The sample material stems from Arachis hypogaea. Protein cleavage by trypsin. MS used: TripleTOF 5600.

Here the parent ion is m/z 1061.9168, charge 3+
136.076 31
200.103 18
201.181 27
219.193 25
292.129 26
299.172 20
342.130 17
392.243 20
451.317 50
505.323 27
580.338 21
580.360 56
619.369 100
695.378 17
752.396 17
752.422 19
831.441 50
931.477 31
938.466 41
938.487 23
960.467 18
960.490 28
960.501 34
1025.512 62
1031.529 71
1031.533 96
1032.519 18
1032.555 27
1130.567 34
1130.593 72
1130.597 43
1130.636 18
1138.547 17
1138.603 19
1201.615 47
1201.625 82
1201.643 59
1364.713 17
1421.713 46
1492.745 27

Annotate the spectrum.
y1+ +K[iTRAQ8plex] at 451.32; y2+ +E at 580.36; y3+ +D at 695.38; y4+ +G at 752.42; y6+ +GE at 938.47; y7+ +S at 1025.51; y8+ +L at 1138.60; y25+++ at 931.48; b1+ +[iTRAQ8plex]-S at 392.24; b2+ +I at 505.32; b3+ +N at 619.37; b5+ +PD at 831.44; b6+ +E at 960.49; b7+ +A at 1031.53; b8+ +V at 1130.60; b9+ +A at 1201.64; b10+ +Y at 1364.71; b11+ +G at 1421.71; b12+ +A at 1492.75; y12-H2O++ at 752.40; int QA at 200.10; int AYG at 292.13; int AVQ at 299.17; int PDE at 342.13; Imm-Y at 136.08

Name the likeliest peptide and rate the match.
1) [iTRAQ8plex]-SINPDEAVAYGAAVQAAILSGEGDEK[iTRAQ8plex] (secure)